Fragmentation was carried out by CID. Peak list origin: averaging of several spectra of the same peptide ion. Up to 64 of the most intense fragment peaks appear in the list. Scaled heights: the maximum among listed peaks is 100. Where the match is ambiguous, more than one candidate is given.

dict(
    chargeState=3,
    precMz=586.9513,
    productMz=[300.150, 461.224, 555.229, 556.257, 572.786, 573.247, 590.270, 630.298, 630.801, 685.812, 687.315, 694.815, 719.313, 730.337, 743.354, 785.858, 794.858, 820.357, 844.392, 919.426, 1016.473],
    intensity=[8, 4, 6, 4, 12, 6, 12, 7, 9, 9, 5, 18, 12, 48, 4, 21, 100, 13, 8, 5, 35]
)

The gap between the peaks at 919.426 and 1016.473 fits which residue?
Gap of 97.047 observed, consistent with residue mass 97.053 for proline (P).

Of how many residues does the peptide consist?
Residue count: 16.

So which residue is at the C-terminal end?
Lysine (K)

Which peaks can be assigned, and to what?
ion	m/z
y4	461.224
y5	590.270
y6	719.313
y7	820.357
y8	919.426
y9	1016.473
y10++	572.786
y11++	630.298
y12++	694.815
y13++	730.337
y14++	794.858
y15++	844.392
b3	300.150
b7	743.354
y5-NH3	573.247
y12-H2O++	685.812
y14-H2O++	785.858
internal-PVTEE	556.257
y11++ iso1	630.801

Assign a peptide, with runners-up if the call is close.
AVEAEDKPVTEEANEK, 0.99

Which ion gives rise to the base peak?
m/z 794.858 represents y14++, namely the last 14 residues (EAEDKPVTEEANEK), charge 2+.

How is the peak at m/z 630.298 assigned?
m/z 630.298 is y11++: the last 11 residues (DKPVTEEANEK), charge 2+.

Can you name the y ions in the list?
y4, y5, y6, y7, y8, y9, y10, y11, y12, y13, y14 and y15.